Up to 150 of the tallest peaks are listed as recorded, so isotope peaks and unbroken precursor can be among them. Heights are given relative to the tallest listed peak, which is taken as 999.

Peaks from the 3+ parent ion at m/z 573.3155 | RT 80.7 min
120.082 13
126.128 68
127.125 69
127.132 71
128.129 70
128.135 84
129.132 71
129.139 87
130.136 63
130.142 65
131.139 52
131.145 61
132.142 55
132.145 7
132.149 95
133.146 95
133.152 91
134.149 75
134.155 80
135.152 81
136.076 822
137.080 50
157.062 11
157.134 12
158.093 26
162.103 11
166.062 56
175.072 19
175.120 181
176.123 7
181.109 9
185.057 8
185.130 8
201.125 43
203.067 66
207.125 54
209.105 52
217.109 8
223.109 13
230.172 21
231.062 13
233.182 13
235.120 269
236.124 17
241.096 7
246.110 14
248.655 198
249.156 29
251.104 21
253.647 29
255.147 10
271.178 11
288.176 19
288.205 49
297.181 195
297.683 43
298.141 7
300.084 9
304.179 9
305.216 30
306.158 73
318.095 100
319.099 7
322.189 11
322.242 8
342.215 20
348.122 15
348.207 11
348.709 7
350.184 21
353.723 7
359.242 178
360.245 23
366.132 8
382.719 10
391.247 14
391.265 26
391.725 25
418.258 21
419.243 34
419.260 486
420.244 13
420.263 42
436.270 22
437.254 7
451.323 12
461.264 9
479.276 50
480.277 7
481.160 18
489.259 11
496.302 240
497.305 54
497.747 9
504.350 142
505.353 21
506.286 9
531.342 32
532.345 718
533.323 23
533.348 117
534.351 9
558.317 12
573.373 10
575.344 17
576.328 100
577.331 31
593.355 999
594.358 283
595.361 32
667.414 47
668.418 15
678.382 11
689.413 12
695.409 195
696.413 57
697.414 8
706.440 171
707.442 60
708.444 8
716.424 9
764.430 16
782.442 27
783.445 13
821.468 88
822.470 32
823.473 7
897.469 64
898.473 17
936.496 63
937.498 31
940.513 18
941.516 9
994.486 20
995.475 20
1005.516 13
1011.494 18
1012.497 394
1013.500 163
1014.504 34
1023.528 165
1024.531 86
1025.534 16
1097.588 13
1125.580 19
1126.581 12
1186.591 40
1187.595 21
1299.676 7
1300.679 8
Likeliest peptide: (tmtpro)-NLYSDDIPHALR
Match confidence: 99%
Modified residues: a TMTpro tag on the N-terminus | Theoretical neutral mass: 1716.9120 Da | Precursor error: +7.4 ppm | Share of listed intensity explained: 94% | Bonds covered: 11 of 11 | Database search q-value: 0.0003 | From protein: Eukaryotic translation initiation factor 3 subunit E (Eif3e, P60229) | Observed mass: 1716.925 Da | Stretches of unproven order: none
What each peak is:
593.36 y5
136.08 imm. Y
532.35 b2
419.26 b1
1012.50 b6
594.36 y5 isotope
235.12 internal PH
496.30 y4
248.66 y4++
695.41 b3
297.18 y5++
175.12 y1
359.24 y3
706.44 y6
1023.53 y9
1013.50 b6 isotope
504.35 a2
533.35 b2 isotope
318.10 internal SDD
576.33 y5-NH3
132.15 reporter
133.15 reporter
133.15 reporter
821.47 y7
129.14 reporter
1024.53 y9 isotope
128.14 reporter
135.15 reporter
134.16 reporter
134.15 reporter
306.16 internal PHA
127.13 reporter
129.13 reporter
128.13 reporter
127.13 reporter
126.13 reporter
203.07 internal SD
130.14 reporter
897.47 b5
936.50 y8
130.14 reporter
131.15 reporter
707.44 y6 isotope
696.41 b3 isotope
132.14 reporter
207.13 internal PH-CO
497.31 y4 isotope
209.11 internal HA
131.14 reporter
137.08 imm. Y isotope
479.28 y4-NH3
288.21 y2
667.41 a3
297.68 y5++ isotope
420.26 b1 isotope
1186.59 y10
419.24 internal IPHA
1014.50 b6 2nd isotope
595.36 y5 2nd isotope
822.47 y7 isotope
937.50 y8 isotope
577.33 y5-NH3 isotope
305.22 intact tag
249.16 y4++ isotope
782.44 b4
391.27 a1
158.09 y1-NH3
360.25 y3 isotope
505.35 a2 isotope
251.10 internal YS
1187.60 y10 isotope
995.48 b6-NH3
342.22 y3-NH3
994.49 b6-H2O
1125.58 b7
175.07 internal SD-CO
481.16 internal YSDD
898.47 b5 isotope
236.12 internal PH isotope
1025.53 y9 2nd isotope
764.43 b4-H2O
348.12 internal YSD-H2O
668.42 a3 isotope
1097.59 a7
223.11 internal YS-CO
783.45 b4 isotope
1005.52 y9-H2O
231.06 internal DD
420.24 internal IPHA isotope
157.13 internal AL-CO
1126.58 b7 isotope
689.41 y6-NH3
322.19 internal HAL
678.38 b3-NH3
348.21 internal IPH
271.18 y2-NH3
300.08 internal SDD-H2O
181.11 internal HA-CO
534.35 b2 2nd isotope
697.41 b3 2nd isotope
185.13 internal AL
185.06 internal SD-H2O
366.13 internal YSD
708.44 y6 2nd isotope
1300.68 y11 isotope
176.12 y1 isotope
132.15 reporter
823.47 y7 2nd isotope
319.10 internal SDD isotope
480.28 y4-NH3 isotope
353.72 y6++
1299.68 y11

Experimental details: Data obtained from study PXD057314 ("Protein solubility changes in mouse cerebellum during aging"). The specimen is from Mus musculus. Conditions of this sample: run type: fraction series; material: cerebellum; fraction: 64. Digestion: trypsin. The spectra come from Orbitrap Exploris 480, and fragmentation was by HCD.